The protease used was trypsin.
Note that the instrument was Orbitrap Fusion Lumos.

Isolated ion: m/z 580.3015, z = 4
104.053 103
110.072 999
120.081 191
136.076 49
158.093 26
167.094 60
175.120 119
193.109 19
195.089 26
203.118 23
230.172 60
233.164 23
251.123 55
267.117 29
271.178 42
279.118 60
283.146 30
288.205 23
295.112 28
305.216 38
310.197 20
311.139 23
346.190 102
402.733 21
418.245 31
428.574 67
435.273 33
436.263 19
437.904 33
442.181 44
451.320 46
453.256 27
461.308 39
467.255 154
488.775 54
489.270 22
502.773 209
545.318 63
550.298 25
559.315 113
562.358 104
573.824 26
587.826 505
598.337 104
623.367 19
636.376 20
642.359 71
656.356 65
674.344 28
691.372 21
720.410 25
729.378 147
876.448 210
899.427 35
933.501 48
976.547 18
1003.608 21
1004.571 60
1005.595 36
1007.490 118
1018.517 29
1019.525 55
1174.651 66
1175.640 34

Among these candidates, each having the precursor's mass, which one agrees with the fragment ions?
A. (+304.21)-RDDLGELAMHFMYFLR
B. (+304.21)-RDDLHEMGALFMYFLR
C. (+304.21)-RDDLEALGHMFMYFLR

The answer is C.

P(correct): 99%
Fragment assignments: y1 +R 175.12, y2 +L 288.21, y3 +F 435.27, y4 +Y 598.34, y5 +M 729.38, y6 +F 876.45, y7 +M 1007.49, b3 +(+304.21)-RDD 691.37, b3 2+ 346.19, b4 2+ +L 402.73, b5 +E 933.50, b5 2+ 467.26, b6 2+ +A 502.77, b7 2+ +L 559.32, b8 +G 1174.65, b8 2+ 587.83, b9 2+ +H 656.36, b9 3+ 437.90, y1-NH3 158.09, y2-NH3 271.18, y3-NH3 418.25, b3-NH3 674.34, internal GH-CO 167.09, internal GH 195.09, internal MF-CO 251.12, internal MY-CO 267.12, internal MF 279.12, internal YF-CO 283.15, internal MY 295.11, internal YF 311.14, internal FMY 442.18, imm. M 104.05, imm. H 110.07, imm. F 120.08, imm. Y 136.08, whole tag 305.22